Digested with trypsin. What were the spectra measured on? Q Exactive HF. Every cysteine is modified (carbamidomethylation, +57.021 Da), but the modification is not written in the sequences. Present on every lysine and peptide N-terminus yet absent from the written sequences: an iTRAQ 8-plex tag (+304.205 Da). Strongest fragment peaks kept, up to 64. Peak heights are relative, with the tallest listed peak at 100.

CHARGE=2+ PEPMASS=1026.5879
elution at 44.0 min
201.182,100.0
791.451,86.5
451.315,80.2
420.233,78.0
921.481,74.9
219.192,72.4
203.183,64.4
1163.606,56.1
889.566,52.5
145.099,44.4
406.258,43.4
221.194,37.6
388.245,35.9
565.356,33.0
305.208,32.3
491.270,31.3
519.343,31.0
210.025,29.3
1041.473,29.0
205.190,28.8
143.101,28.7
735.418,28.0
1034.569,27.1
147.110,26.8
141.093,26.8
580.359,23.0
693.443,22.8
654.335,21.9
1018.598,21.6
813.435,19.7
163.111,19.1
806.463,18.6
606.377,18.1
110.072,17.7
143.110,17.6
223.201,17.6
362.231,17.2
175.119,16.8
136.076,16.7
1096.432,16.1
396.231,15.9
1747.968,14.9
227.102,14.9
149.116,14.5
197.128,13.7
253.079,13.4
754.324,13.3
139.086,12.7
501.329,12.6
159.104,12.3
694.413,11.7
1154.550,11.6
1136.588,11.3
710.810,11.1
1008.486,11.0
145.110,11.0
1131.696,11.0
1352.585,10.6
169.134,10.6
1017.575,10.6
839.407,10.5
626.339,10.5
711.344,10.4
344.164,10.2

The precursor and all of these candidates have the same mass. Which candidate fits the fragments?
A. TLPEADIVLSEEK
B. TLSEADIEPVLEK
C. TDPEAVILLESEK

B, namely TLSEADIEPVLEK.

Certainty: confident, 99%
Explained peaks:
| m/z | ion |
|---|---|
| 451.315 | y1 |
| 580.359 | y2 |
| 693.443 | y3 |
| 889.566 | y5 |
| 1018.598 | y6 |
| 1131.696 | y7 |
| 406.258 | b1 |
| 519.343 | b2 |
| 606.377 | b3 |
| 735.418 | b4 |
| 806.463 | b5 |
| 921.481 | b6 |
| 1034.569 | b7 |
| 1163.606 | b8 |
| 501.329 | b2-H2O |
| 1017.575 | precursor-H2O++ |